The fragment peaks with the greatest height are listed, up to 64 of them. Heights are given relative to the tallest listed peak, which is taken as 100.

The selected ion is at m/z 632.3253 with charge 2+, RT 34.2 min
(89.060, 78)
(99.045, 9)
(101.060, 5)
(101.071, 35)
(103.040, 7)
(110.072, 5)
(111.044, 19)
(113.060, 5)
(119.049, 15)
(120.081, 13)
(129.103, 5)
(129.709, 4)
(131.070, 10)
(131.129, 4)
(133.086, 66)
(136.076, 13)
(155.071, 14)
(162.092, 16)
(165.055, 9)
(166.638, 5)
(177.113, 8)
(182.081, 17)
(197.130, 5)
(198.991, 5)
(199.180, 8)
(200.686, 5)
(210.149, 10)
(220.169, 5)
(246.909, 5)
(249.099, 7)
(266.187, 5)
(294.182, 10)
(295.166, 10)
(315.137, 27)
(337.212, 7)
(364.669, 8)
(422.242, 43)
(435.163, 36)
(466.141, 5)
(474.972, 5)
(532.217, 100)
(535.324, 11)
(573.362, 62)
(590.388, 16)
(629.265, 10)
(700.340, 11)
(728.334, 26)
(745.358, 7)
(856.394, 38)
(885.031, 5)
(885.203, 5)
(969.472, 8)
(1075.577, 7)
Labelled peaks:
m/z 182.081: y(1) +Y
m/z 295.166: y(2) +L
m/z 249.099: b(2) +(-17.03)-QH
m/z 435.163: b(4) +AD
m/z 532.217: b(5) +P
m/z 629.265: b(6) +P
m/z 315.137: b(6)^2
m/z 728.334: b(7) +V
m/z 364.669: b(7)^2
m/z 856.394: b(8) +Q
m/z 969.472: b(9) +I
m/z 700.340: a(7)
m/z 294.182: internal-PPV
m/z 422.242: internal-PPVQ
m/z 535.324: internal-PPVQI
m/z 101.071: imm. Q
m/z 110.072: imm. H
m/z 136.076: imm. Y
Rank 1: (-17.03)-QHADPPVQILY - 0.90
PTMs: cyclisation to pyroglutamate on the N-terminus
Chemical formula: C59H86N14O17
Calculated mass: 1262.6295 Da
Matched intensity: 47%

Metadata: The sample was taken from Homo sapiens. Conditions of this sample: material: kidney tumour tissue; clinical group: renal cell carcinoma; extract: HLA class I immunopeptides (W6/32 immunoprecipitation); fraction: 4. Data were acquired on peptides that had not been treated with a protease. The peptides were measured on Q Exactive HF.